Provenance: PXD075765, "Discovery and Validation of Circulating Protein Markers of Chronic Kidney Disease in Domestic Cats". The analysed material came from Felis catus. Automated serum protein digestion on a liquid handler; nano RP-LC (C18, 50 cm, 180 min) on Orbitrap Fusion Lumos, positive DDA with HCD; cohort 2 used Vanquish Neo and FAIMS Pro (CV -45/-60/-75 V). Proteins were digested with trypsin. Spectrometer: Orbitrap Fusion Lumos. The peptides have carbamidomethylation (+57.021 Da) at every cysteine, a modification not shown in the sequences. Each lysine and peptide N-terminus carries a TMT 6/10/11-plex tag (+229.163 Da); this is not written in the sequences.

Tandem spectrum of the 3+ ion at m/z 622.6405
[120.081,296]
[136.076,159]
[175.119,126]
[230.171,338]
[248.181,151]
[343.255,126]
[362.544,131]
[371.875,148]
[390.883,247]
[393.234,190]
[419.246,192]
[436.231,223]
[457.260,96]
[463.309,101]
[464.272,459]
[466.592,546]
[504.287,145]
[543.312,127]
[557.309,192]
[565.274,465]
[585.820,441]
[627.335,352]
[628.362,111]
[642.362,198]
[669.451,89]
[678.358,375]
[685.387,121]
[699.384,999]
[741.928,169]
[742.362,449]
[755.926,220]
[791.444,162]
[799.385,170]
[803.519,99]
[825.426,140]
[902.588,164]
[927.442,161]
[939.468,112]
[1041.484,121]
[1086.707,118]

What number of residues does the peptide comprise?
Peptide length = 13 residues.

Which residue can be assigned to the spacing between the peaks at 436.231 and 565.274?
Spacing 129.043 -> glutamate (E), residue mass 129.043.

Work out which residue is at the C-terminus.
Arginine (R)

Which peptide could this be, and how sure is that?
YAYDGQNFIEFNR
Certainty: confident, 99%

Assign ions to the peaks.
565.27 is y4; 464.27 is b2; 742.36 is b4; 678.36 is y5; 627.34 is b3; 230.17 is tag ion; 120.08 is imm F; 436.23 is y3; 393.23 is b1; 799.39 is b5; 927.44 is b6; 136.08 is imm Y; 825.43 is y6; 175.12 is y1; 1041.48 is b7; 939.47 is y7

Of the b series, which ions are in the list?
b1, b2, b3, b4, b5, b6 and b7.

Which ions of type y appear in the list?
y1, y3, y4, y5, y6 and y7.

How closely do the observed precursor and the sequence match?
The theoretical m/z is 622.6388, which gives an error of +2.7 ppm.

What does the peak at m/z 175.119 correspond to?
The ion y1 accounts for m/z 175.119: the last residue (R), charge 1+.